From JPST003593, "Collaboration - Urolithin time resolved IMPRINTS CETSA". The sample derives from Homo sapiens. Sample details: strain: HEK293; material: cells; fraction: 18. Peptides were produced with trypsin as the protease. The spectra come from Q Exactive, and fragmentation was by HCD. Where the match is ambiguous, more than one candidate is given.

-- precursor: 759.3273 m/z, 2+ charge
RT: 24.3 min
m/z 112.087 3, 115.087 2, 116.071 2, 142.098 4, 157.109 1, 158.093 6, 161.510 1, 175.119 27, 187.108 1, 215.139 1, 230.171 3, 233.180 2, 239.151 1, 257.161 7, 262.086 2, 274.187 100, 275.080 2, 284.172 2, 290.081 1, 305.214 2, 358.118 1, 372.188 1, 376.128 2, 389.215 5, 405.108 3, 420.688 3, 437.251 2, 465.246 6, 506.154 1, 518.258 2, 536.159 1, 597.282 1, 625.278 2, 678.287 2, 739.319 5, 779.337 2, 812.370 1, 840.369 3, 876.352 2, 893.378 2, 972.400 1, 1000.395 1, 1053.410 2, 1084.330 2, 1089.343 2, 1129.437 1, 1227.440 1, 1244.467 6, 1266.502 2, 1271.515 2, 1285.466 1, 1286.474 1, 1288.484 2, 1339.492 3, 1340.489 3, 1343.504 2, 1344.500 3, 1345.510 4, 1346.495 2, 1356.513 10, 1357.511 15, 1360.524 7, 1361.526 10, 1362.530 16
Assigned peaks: y(1) 175.119 | y(2) 274.187 | y(3) 389.215 | y(4) 518.258 | y(5) 678.287 | y(6) 779.337 | y(7) 893.378 | y(8) 1053.410 | b(1) 465.246 | b(2) 625.278 | b(3) 739.319 | b(4) 840.369 | b(5) 1000.395 | b(6) 1129.437 | b(7) 1244.467 | y(1)-H2O 157.109 | y(1)-NH3 158.093 | y(2)-NH3 257.161 | y(3)-NH3 372.188 | y(7)-NH3 876.352 | b(7)-NH3 1227.440 | a(1) 437.251 | a(2) 597.282 | a(4) 812.370 | a(5) 972.400 | int(TC[Carbamidomethyl]) 262.086 | int(C[Carbamidomethyl]N) 275.080 | int(C[Carbamidomethyl]E) 290.081 | int(C[Carbamidomethyl]NT-H2O) 358.118 | int(C[Carbamidomethyl]NT) 376.128 | int(C[Carbamidomethyl]ED) 405.108 | int(TC[Carbamidomethyl]ED) 506.154 | int(C[Carbamidomethyl]NTC[Carbamidomethyl]) 536.159 | imm. R-NH3 112.087 | tag ion 305.214
Match: [TMTpro]-C[Carbamidomethyl]C[Carbamidomethyl]NTC[Carbamidomethyl]EDVR
P(correct): 0.99
Elemental formula: C51[13C]7H97N17[15N]2O22S3
Explained intensity: 66%
Stretches of unproven order: none